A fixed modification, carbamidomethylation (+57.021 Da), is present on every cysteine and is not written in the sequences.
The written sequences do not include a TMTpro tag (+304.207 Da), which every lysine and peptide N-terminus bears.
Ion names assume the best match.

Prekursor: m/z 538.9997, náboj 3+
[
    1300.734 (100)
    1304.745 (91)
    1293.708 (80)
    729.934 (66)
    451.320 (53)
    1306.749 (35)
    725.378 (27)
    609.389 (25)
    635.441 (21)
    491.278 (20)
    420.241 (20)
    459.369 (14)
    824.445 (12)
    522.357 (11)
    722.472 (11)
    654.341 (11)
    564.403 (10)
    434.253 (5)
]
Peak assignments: 451.320 -> y1 +K, 564.403 -> y2 +I, 635.441 -> y3 +A, 491.278 -> b2 +GE, 654.341 -> b3 +Y, 725.378 -> b4 +A, 824.445 -> b5 +V
Shortlist:
- GEYAVRAIK - 99%
Modifications: only the fixed ones | Calculated mass: 1613.9750 Da | Precursor mass error: +1.4 ppm | Source protein: ATP-dependent RNA helicase DDX1 (DDX1, Q92499) | Order not fixed by the main ion series: G1-E2

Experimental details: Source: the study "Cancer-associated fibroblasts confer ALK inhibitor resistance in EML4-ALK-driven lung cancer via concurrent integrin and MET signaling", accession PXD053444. Material from Homo sapiens was analysed. Sample details: run type: fraction series; extract: whole proteome (no phospho-enrichment); tmt channels: vehicle (DMSO) or ALK inhibitor (AL1), monoculture or coculture with fibroblasts, 4 replicates each; fraction: 18. The sample was digested using trypsin. For these measurements the instrument was Q Exactive.